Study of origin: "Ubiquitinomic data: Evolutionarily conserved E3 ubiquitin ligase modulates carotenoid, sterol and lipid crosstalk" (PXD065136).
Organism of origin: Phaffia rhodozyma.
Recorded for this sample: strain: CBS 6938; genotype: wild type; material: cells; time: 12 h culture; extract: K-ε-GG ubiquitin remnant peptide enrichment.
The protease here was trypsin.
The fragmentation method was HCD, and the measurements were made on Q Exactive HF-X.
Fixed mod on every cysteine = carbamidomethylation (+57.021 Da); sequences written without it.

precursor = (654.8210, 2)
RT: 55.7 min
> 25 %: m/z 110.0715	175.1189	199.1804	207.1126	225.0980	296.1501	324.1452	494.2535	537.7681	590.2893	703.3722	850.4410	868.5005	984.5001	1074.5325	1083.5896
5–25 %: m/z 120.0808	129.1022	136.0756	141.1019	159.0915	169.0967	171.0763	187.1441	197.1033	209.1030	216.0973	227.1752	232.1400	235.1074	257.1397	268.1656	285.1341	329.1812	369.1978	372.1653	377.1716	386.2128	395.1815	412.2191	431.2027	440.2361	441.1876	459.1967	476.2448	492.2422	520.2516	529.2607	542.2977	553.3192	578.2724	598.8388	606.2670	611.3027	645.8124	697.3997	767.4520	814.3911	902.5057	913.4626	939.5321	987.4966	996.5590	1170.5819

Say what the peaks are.
175.1189 y1; 476.2448 y4; 590.2893 y5; 703.3722 y6; 850.4410 y7; 987.4966 y8; 494.2535 y8^2; 1074.5325 y9; 537.7681 y9^2; 611.3027 y10^2; 235.1074 b2; 459.1967 b4; 606.2670 b5; 529.2607 y9-17^2; 441.1876 b4-18; 207.1126 a2; 431.2027 a4; 578.2724 a5; 645.8124 prec-18^2; 197.1033 int SH-28; 225.0980 int SH; 257.1397 int HF-28; 285.1341 int HF; 372.1653 int FSH; 110.0715 immonium H; 120.0808 immonium F

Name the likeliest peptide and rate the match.
SFSHFLNATER
Match confidence: 0.99
Probable second peptide in the scan: ILSGATLTLAHGR, 2+, precursor 655.38. Ions: 227.1752 b2; 232.1400 y2; 369.1978 y3; 440.2361 y4; 553.3192 y5; 767.4520 y7; 868.5005 y8; 939.5321 y9; 996.5590 y10; 1083.5896 y11